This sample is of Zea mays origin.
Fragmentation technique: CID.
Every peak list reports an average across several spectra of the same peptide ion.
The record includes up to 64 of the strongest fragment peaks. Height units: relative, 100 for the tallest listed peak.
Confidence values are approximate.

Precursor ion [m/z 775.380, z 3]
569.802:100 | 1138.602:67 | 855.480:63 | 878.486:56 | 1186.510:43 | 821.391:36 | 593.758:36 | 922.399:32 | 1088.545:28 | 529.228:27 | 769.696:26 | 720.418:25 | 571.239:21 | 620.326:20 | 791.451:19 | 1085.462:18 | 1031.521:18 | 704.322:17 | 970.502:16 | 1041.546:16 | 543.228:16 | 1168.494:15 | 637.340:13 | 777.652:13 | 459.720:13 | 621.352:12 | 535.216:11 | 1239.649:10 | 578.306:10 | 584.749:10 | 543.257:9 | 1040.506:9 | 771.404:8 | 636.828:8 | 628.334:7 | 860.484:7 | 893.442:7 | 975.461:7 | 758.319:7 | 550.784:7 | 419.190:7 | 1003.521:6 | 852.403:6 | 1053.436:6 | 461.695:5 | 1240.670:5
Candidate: VPHMLDNDYTPYSAVDIFVK
Match confidence: 0.90
Mods: none
Elemental formula: C107H158N24O32S
Calculated mass: 2323.1195 Da
Explained intensity: 61%
Residues the ladder does not order: V1-L5, D6-D8, D16-K20
What each peak is:
mz,ion
419.190,internal PYSA
461.695,b8++
543.228,b9++
569.802,y10++
578.306,b5
584.749,b10-H2O++
593.758,b10++
620.326,y11++
621.352,y5
720.418,y6
758.319,b13-H2O++
769.696,p-NH3+++
791.451,y7
860.484,y8-H2O
878.486,y8
922.399,b8
1041.546,y9
1085.462,b9
1138.602,y10
1168.494,b10-H2O
1186.510,b10
1239.649,y11
1240.670,y11 isotope